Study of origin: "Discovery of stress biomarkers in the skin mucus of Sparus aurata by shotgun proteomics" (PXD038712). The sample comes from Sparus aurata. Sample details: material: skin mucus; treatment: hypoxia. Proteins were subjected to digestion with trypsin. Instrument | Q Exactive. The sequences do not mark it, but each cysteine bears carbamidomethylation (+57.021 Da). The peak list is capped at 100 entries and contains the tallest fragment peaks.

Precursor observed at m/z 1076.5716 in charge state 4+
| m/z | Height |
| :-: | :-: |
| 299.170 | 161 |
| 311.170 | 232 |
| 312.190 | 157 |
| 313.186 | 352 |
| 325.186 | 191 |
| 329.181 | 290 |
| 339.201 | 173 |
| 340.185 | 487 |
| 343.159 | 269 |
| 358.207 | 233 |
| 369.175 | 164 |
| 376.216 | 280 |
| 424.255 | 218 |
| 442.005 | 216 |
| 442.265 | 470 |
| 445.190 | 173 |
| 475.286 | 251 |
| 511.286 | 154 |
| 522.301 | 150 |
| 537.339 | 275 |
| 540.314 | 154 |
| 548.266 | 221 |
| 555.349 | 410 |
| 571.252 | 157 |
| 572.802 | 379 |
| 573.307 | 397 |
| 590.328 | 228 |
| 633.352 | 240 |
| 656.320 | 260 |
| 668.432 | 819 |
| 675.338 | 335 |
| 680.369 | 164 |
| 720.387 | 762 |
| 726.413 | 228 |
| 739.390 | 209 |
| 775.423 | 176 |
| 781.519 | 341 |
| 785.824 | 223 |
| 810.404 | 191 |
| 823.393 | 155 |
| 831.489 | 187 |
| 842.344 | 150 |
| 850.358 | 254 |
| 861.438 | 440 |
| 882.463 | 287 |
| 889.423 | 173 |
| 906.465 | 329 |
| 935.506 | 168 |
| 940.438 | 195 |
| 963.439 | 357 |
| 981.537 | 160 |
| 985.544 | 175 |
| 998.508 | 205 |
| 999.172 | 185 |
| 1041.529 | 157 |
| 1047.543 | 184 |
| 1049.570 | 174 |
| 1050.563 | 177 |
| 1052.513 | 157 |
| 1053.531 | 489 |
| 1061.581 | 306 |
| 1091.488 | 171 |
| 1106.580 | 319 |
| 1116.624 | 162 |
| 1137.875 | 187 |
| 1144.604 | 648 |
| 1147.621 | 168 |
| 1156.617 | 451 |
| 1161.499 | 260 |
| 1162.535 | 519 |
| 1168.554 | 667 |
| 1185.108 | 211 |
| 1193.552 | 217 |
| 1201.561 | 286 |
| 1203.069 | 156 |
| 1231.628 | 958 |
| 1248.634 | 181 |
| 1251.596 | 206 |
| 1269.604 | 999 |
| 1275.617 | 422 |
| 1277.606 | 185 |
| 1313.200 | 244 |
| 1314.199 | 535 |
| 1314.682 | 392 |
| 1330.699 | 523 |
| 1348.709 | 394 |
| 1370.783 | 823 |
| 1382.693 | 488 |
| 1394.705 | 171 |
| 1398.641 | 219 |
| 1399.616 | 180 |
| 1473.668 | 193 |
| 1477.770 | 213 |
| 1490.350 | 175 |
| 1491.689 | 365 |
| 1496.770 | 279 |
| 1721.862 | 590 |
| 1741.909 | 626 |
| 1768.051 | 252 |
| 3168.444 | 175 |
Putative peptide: LIISQLLYDGYTNIANSLVNEVKPQSVVSPSEQLMQLAK (prob. 0.90)
Mods: none
Elemental formula: C192H316N48O61S
Cleavages seen: 15 of 38
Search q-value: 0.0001
Measured neutral mass: 4302.257 Da
Order not fixed by the main ion series: L1-Q5, Y8-G10, Y11-I14, N16-V19, E21-V22, P24-V27, S31-L34, M35-K39
Peaks accounted for: internal-NIA (299.17), internal-ISQ-H2O (311.17), internal-QLA (313.19), internal-ISQ (329.18), internal-VNE (343.16), y4-NH3 (442.27), internal-PQSVV (511.29), b5-H2O (537.34), b5 (555.35), y10²⁺ (572.80), y5-NH3 (573.31), y5 (590.33), b6 (668.43), b7 (781.52), y17²⁺ (935.51), y9 (1047.54), y19²⁺ (1049.57), y20²⁺ (1106.58), b10 (1116.62), y10 (1144.60), y21-NH3²⁺ (1147.62), y11 (1231.63), y24²⁺ (1313.20), y12 (1330.70), y25²⁺ (1348.71), b13-NH3 (1477.77), y16 (1741.91)